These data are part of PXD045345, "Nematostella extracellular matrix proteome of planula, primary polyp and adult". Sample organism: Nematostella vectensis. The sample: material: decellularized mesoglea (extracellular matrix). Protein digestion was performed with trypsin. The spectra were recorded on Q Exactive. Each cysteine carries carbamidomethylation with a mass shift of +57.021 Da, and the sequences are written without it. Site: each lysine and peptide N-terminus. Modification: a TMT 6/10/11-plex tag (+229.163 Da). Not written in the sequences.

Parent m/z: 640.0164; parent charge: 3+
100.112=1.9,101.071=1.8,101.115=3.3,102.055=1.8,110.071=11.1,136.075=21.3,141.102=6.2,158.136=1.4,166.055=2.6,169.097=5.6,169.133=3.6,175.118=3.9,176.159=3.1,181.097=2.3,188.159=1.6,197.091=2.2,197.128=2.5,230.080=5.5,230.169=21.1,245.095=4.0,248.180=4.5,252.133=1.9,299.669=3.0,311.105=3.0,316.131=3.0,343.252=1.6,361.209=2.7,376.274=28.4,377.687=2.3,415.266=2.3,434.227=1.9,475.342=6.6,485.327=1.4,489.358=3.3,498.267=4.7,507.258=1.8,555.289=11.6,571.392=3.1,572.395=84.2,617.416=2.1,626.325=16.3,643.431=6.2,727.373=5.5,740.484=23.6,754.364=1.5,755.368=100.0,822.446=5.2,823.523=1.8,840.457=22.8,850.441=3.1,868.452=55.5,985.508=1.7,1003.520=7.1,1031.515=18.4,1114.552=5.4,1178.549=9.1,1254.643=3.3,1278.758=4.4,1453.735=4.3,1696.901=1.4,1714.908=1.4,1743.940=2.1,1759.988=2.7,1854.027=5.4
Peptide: MHGAEIYM[+15.9949]PAPVK (99%)
Modified residues: oxidation on M8
Formula: C81[13C]8H142N18[15N]2O22S2
Monoisotopic mass: 1917.0258 Da
Precursor mass error: +0.8 ppm
Backbone bonds with an ion: 12 of 12
Organism: Nematostella vectensis
Neutral mass: 1917.027 Da
Stretches of unproven order: none
Annotation:
102.06 E immonium
110.07 H immonium
136.08 Y immonium
141.10 internal PA-28
169.10 internal PA
169.13 internal PV-28
197.13 internal PV
230.17 cleaved tag
245.10 internal M[+15.9949]P
311.11 internal YM[+15.9949]
316.13 internal M[+15.9949]PA
361.21 b1
376.27 y1
475.34 y2
498.27 b2
507.26 b7-18(2+)
555.29 b3
572.40 y3
626.33 b4
643.43 y4
727.37 a5
740.48 y5
755.37 b5
823.52 y6-64
840.46 a6
850.44 b6-18
868.45 b6
1003.52 a7
1031.52 b7
1114.55 b8-64
1178.55 b8